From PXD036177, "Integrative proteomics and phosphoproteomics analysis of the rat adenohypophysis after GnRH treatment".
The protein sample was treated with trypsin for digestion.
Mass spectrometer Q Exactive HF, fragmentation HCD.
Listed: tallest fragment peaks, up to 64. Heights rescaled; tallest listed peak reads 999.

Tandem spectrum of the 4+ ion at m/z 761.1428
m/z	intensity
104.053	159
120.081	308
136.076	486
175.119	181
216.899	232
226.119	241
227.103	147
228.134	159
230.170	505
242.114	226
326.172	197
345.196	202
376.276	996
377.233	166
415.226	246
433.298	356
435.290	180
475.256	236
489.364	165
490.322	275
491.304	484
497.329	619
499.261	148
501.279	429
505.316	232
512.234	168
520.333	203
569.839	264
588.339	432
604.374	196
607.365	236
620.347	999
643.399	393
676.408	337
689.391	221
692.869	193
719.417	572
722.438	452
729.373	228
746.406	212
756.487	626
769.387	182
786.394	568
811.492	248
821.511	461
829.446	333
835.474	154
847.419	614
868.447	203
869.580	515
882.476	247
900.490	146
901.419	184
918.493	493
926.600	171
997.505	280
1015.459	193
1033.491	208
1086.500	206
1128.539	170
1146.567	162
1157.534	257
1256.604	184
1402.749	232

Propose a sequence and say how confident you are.
1. [TMT6plex]-NMITGTAPLDGC[Carbamidomethyl]ILVVAANDGPMPQTR (high, 99%)

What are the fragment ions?
ion	m/z
y1	175.119
y4	501.279
y6	729.373
y7	786.394
y8	901.419
y9	1015.459
y10	1086.500
y11	1157.534
y12	1256.604
b2	475.256
b3	588.339
b4	689.391
b5	746.406
b7	918.493
b6-H2O	829.446
b7-H2O	900.490
int. PLD	326.172
immonium M	104.053
cleaved tag	230.170

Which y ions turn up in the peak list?
y1, y4, y6, y7, y8, y9, y10, y11 and y12.

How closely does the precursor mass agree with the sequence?
The theoretical m/z is 761.1409, which gives an error of +2.4 ppm.